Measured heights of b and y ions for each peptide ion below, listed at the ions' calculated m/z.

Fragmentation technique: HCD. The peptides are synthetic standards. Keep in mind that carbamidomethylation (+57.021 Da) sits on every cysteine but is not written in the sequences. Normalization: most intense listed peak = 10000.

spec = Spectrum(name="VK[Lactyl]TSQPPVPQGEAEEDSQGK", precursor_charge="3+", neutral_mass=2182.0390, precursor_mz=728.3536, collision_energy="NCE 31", mz_array=[147.113,201.123,204.134,300.192,308.669,332.193,401.239,405.721,419.225,503.782,534.252,589.252,616.330,637.778,663.294,713.383,735.839,784.365,792.337,825.404,848.395,863.374,909.504,926.434,942.435,992.417,1049.438,1177.497,1274.550,1470.671], intensity_array=[1697,2275,1523,2754,1099,323,1868,505,828,61,1246,521,8159,10000,778,472,365,3140,886,186,135,3000,1614,204,46,731,2581,376,6172,61], ann=["y1","b3++","y2","b2","b5++","y3","b3","b7++","y4","b9++","y5","y11++","b5","y12++","y6","b6","y14++","y15++","y7","b15++","y16++","y8","b8","b17++","y18++","y9","y10","y11","y12","y14"])

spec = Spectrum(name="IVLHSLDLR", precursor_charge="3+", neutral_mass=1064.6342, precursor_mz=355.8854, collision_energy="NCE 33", mz_array=[175.119,213.160,288.203,332.213,370.706,403.230,427.248,516.314,603.346,740.405,853.489], intensity_array=[1708,316,10000,244,1796,515,96,626,4551,1543,141], ann=["y1","b2","y2","b6++","y6++","y3","y7++","y4","y5","y6","y7"])

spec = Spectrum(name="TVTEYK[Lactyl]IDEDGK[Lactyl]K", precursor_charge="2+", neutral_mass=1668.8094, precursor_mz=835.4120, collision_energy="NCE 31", mz_array=[147.113,201.123,302.171,347.229,382.177,404.250,431.214,519.277,538.777,594.277,620.309,648.320,735.354,763.347,794.393,876.431,1076.547,1151.547,1239.610,1323.595,1368.653,1469.701,1568.769], intensity_array=[3945,10000,4333,1242,258,5776,2751,3057,204,2009,1580,3862,881,7886,427,9727,6787,64,4583,373,2239,2949,87], ann=["y1","b2","b3","y2","y6++","y3","b4","y4","y8++","b5","y9++","y5","y11++","y6","b6","y7","y8","b9","y9","b11","y10","y11","y12"])

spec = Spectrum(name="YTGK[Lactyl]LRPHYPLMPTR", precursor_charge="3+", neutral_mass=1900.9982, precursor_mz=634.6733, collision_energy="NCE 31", mz_array=[175.119,265.118,276.167,357.702,373.219,396.224,439.234,504.260,513.280,522.256,556.289,594.812,617.344,634.340,690.882,699.880,714.397,791.441,819.451,864.451,869.975,877.460,1025.553,1111.572,1188.616], intensity_array=[3604,2642,349,3611,1412,378,628,2510,3713,1302,503,2588,2070,2905,1510,314,10000,1519,8984,144,6665,1371,2317,854,457], ann=["y1","b2","y2","y6++","y3","b6++","y7++","y4","b8++","b4","y9++","b9++","y5","y10++","y11++","b11++","y6","b6","y13++","b14++","y14++","y7","b8","y9","b9"])

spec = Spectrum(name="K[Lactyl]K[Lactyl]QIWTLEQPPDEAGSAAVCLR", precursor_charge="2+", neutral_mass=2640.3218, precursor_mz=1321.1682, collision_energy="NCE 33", mz_array=[175.119,288.203,401.239,529.298,642.382,828.461,833.430,929.509,1042.593], intensity_array=[1309,595,9795,10000,4846,1040,637,1278,589], ann=["y1","y2","b2","b3","b4","b5","y8","b6","b7"])

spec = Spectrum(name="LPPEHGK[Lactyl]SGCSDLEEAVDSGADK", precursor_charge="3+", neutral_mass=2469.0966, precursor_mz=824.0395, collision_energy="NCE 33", mz_array=[147.113,211.144,262.140,333.177,390.198,477.230,574.298,592.257,691.326,762.363,831.436,891.405,1020.448,1133.532,1248.559], intensity_array=[4011,3210,1946,1696,3027,8755,1442,7896,5605,6250,1549,10000,8491,2566,2023], ann=["y1","b2","y2","y3","y4","y5","b5","y6","y7","y8","b7","y9","y10","y11","y12"])

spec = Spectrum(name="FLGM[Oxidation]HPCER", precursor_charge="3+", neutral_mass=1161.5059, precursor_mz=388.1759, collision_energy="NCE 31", mz_array=[175.119,232.600,261.160,304.162,318.181,349.656,451.684,464.192,494.704,561.245,602.276,902.361], intensity_array=[10000,276,3748,817,620,358,3623,600,212,69,1257,262], ann=["y1","y3++","b2","y2","b3","y5++","y7++","y3","b8++","y4","b5","y7"])